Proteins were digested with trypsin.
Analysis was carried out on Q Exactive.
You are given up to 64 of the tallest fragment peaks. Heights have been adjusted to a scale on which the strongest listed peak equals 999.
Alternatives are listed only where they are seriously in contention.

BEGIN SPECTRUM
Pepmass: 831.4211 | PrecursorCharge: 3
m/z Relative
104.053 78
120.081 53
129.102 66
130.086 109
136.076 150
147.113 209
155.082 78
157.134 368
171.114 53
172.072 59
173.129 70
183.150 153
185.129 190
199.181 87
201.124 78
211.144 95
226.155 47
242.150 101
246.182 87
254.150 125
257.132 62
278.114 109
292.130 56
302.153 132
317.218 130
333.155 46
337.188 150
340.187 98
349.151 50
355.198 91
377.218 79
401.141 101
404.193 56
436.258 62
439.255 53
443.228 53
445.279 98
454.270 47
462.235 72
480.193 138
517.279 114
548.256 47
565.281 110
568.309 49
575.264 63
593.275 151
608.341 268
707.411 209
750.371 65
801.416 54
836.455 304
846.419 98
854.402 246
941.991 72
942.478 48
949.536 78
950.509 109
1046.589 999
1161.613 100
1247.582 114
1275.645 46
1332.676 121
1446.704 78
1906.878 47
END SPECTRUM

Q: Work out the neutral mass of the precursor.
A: Result 2491.241 Da; calc: (m/z − 1.00728) × 3.

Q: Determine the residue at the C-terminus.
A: Lysine, symbol K.

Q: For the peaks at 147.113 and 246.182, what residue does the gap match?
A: Difference 99.069, in line with valine (V) (residue mass 99.068).

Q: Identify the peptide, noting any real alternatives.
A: AIGYGMPGVTVNGNDPLEVYQAVK [99%]

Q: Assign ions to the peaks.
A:
147.113  y1+
246.182  y2+
317.218  y3+
445.279  y4+
608.341  y5+
707.411  y6+
836.455  y7+
949.536  y8+
1046.589  y9+
1161.613  y10+
1332.676  y12+
185.129  b2+
242.150  b3+
462.235  b5+
593.275  b6+
846.419  b9+
129.102  y1-H2O+
130.086  y1-NH3+
941.991  y18-NH3++
575.264  b6-H2O+
157.134  a2+
565.281  a6+
155.082  int. PG
171.114  int. IG
172.072  int. NG
173.129  int. VT-CO
183.150  int. PL-CO
201.124  int. VT
211.144  int. PL
254.150  int. PGV
278.114  int. GYG
292.130  int. YQ
340.187  int. PLE
355.198  int. PGVT
401.141  int. NGND
439.255  int. PLEV
568.309  int. PGVTVN
104.053  imm(M)
136.076  imm(Y)

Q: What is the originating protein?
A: 2-oxoisovalerate dehydrogenase subunit alpha (bfmBAA, P37940), residues 204 to 227.